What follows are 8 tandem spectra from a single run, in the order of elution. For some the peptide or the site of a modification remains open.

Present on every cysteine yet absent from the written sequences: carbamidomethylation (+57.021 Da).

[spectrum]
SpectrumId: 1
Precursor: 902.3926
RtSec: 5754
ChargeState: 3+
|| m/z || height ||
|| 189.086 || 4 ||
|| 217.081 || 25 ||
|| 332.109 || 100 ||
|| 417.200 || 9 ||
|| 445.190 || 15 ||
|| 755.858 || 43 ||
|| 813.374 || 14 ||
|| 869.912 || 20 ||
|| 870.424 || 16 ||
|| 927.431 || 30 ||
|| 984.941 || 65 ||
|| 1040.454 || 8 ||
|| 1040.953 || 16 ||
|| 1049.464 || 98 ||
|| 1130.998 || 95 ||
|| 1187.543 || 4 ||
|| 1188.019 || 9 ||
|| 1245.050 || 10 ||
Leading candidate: SEDLYEDDLDTQGSSGPRHPMAER
Conf.: fairly high, 90%
Matched peaks: b3 332.11; y19 2+ 1049.46; y20 2+ 1131.00; y18 2+ 984.94; y14 2+ 755.86; y17 2+ 927.43; b2 217.08; y16 2+ 869.91; y19-NH3 2+ 1040.95; b4 445.19; y15 2+ 813.37; y22 2+ 1245.05; a4 417.20; y19-H2O 2+ 1040.45; y21 2+ 1187.54; a2 189.09

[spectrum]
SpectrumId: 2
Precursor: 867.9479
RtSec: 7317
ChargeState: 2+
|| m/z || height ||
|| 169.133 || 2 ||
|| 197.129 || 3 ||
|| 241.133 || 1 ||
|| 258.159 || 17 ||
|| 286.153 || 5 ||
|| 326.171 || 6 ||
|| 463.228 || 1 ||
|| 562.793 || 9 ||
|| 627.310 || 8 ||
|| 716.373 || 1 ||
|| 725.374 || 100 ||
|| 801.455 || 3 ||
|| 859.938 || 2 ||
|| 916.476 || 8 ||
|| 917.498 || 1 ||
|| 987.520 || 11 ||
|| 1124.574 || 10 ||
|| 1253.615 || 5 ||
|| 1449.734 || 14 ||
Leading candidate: WVPVEHADSNAGLLAR
Conf.: fairly high, 90%
Matched peaks: y14 2+ 725.37; a2 258.16; y14 1449.73; y10 987.52; y11 1124.57; y11 2+ 562.79; y12 2+ 627.31; y9 916.48; int(PVE) 326.17; y12 1253.62; b2 286.15; y8 801.46; int(VP) 197.13; int(VP-CO) 169.13; y14-H2O 2+ 716.37; int(PVEH) 463.23

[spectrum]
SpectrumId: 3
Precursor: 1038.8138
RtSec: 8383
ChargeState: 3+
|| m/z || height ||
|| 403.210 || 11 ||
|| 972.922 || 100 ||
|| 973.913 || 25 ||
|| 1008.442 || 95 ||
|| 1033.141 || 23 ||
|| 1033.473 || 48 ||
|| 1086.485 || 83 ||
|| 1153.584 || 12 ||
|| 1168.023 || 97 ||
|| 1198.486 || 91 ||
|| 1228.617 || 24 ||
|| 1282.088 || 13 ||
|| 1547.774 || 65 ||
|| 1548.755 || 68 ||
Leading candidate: (pyro)-QKANQNLYGVAPYQETKGEEYMGEPMR
Conf.: low, 60%
Matched peaks: y16 2+ 972.92; y20 2+ 1168.02; y17 2+ 1008.44; y10 1198.49; y19 2+ 1086.49; precursor-NH3 3+ isotope 1033.47; precursor-NH3 3+ 1033.14; y3 403.21

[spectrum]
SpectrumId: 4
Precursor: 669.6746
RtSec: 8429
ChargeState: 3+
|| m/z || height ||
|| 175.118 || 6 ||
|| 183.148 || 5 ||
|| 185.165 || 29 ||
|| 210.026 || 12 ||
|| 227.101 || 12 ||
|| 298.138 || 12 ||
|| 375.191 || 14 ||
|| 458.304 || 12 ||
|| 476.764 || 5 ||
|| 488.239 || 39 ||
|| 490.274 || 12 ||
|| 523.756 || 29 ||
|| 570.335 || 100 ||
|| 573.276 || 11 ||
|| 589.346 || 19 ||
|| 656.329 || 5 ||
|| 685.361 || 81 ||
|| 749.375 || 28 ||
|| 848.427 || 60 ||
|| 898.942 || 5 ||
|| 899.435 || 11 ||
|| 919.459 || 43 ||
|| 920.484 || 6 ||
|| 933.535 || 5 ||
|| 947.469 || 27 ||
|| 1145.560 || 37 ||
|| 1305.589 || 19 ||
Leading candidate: IPAAIHVCPEAYDGGPLAR
Conf.: high, 99%
Matched peaks: y6 570.34; y7 685.36; y8 848.43; y9 919.46; y11 1145.56; y18 2+ 947.47; int(PAAIHV) 589.35; y12 1305.59; int(PEA) 298.14; int(PAAIH) 490.27; int(PE) 227.10; y11 2+ 573.28; y1 175.12; a2 183.15; y17 2+ 898.94

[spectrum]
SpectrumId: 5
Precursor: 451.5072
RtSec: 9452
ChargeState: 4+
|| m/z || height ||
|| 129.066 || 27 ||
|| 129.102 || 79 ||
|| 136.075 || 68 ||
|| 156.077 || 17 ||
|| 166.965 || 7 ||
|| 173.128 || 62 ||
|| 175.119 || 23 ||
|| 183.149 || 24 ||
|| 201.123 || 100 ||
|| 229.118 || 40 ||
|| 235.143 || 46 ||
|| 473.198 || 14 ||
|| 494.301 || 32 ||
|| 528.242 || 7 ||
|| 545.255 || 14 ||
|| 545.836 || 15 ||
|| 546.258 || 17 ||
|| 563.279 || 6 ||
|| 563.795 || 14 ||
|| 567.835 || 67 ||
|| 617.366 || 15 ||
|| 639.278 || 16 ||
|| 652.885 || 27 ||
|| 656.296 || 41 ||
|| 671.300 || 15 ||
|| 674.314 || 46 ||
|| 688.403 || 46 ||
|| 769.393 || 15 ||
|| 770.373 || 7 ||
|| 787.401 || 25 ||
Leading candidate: GAADIAAVFTGDKGLIKR
Conf.: fairly high, 90%
Matched peaks: y10 2+ 567.84; y13 2+ 688.40; y9 2+ 494.30; y12 2+ 652.89; b2 129.07; y1 175.12; y11 2+ 617.37

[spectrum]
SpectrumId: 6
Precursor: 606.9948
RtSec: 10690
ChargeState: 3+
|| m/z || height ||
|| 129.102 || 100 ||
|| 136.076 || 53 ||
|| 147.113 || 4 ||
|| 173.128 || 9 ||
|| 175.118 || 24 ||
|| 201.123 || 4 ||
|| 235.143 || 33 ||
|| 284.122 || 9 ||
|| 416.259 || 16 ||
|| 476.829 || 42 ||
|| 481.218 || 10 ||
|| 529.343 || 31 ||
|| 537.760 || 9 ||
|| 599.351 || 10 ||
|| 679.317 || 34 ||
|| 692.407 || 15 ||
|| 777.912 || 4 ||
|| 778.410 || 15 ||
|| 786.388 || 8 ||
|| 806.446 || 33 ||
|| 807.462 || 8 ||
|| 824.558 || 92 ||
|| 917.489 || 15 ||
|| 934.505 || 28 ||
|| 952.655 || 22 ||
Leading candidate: LSQQSELVQNYLQLR
Conf.: high, 99%
Matched peaks: imm(Y) 136.08; y6 806.45; y4 529.34; y7 934.51; y1 175.12; y3 416.26; y5 692.41; a2 173.13; b7 786.39; b2 201.12

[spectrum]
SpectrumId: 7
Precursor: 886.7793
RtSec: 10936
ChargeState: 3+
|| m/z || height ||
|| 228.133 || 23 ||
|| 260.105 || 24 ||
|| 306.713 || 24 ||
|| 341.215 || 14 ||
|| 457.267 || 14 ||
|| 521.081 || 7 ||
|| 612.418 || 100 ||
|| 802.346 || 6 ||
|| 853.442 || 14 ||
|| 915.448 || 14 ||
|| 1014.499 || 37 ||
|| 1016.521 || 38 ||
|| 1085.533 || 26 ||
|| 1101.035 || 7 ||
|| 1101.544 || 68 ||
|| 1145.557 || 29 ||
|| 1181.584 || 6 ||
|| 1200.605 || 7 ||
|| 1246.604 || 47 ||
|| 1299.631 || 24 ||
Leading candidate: MQYEHLLVAVDLTEECDPVIKR
Conf.: fairly high, 90%
Matched peaks: y5 612.42; y10 1246.60; y8 1016.52; b8 1014.50; y9 1145.56; b9 1085.53; b2 260.11; b11 1299.63; y5 2+ 306.71; b7 915.45; b6 802.35

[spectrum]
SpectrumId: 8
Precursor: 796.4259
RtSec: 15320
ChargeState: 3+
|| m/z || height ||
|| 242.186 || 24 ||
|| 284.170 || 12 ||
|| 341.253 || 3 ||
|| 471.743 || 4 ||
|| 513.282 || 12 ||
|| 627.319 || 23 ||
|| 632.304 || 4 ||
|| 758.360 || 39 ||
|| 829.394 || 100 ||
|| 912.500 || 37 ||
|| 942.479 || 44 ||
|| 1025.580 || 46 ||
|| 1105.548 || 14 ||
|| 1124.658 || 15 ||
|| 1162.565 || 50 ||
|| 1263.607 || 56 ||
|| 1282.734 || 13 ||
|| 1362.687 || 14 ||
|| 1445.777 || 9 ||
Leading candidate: LKVEEIEALVTGYIAMNTQHK
Conf.: high, 99%
Matched peaks: y7 829.39; y11 1263.61; y10 1162.57; b9 1025.58; y8 942.48; y6 758.36; b8 912.50; b2 242.19; y5 627.32; b10 1124.66; y9 1105.55; y12 1362.69; b12 1282.73; y2 284.17; y4 513.28; b13 1445.78; y8 2+ 471.74; y11 2+ 632.30; b3 341.25

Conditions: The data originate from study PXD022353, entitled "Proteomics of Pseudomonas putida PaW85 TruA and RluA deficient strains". The sample was sourced from Pseudomonas putida KT2440. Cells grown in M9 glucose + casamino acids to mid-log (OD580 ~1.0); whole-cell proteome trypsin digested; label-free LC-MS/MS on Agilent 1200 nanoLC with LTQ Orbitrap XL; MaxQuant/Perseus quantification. The sample: strain: PaW85 (KT2440 isogenic); material: whole cells; genotype: wild type; medium: M9 glucose + casamino acids; time: mid-log phase. The digesting enzyme was trypsin. Spectra from LTQ Orbitrap XL.